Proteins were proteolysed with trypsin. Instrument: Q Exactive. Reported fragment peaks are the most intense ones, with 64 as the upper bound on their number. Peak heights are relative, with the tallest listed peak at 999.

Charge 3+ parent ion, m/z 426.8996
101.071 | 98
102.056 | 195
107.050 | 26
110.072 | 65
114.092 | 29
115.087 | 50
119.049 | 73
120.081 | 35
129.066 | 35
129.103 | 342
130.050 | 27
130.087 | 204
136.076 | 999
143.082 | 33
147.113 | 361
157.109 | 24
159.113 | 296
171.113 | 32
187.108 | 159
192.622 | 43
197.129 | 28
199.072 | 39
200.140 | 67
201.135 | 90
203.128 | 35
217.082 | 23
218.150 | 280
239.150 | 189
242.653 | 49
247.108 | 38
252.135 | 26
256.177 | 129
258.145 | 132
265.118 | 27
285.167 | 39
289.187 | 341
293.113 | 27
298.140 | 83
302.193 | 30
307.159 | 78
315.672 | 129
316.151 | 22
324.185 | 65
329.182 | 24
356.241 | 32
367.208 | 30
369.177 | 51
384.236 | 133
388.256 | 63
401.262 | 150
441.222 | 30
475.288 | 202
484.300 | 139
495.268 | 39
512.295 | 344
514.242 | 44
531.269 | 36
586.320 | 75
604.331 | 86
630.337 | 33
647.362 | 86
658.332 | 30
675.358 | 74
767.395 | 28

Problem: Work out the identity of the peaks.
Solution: Q immonium (101.071); E immonium (102.056); internal AA-CO (115.087); y1-H2O (129.103); y1-NH3 (130.087); Y immonium (136.076); internal AA (143.082); y1 (147.113); internal SV-CO (159.113); internal VA (171.113); internal SV (187.108); b3++ (192.622); internal ES-H2O (199.072); y2-H2O (200.140); internal ES (217.082); y2 (218.150); b2-NH3 (239.150); b2 (256.177); internal SVA (258.145); internal YE-CO (265.118); internal RQ (285.167); y3 (289.187); internal YE (293.113); internal ESV-H2O (298.140); internal ESV (316.151); internal SVAA (329.182); a3 (356.241); b3-NH3 (367.208); b3 (384.236); y4 (388.256); y5 (475.288); a4 (484.300); b4-NH3 (495.268); b4 (512.295); b9++ (531.269); y6-H2O (586.320); y6 (604.331); a5 (647.362); b5-NH3 (658.332); b5 (675.358); y7 (767.395)

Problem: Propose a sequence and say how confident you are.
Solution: VRQQYESVAAK 99%